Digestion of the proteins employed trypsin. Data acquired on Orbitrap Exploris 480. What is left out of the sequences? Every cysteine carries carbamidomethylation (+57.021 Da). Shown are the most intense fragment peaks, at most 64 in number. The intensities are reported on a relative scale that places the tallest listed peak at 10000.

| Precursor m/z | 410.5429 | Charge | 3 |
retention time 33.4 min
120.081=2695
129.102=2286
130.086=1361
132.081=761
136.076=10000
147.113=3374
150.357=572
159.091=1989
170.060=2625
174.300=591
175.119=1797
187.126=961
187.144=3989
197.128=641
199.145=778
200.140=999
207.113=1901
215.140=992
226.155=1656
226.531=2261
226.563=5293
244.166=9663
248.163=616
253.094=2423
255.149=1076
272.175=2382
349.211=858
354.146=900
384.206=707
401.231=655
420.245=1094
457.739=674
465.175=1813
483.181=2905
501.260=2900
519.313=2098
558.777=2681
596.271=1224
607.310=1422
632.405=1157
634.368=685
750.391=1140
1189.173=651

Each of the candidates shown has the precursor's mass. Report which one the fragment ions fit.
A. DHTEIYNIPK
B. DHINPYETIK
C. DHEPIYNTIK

(A)
Count the b and y ions that match: 7 for A, 3 for B and 2 for C.

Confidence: 99%
Annotated peaks: Imm-Y = 136.076 | y2 = 244.166 | y1 = 147.113 | b4 = 483.181 | b2 = 253.094 | y1-H2O = 129.102 | b4-H2O = 465.175 | y2-H2O = 226.155 | y1-NH3 = 130.086 | b5 = 596.271 | b3 = 354.146 | y5 = 634.368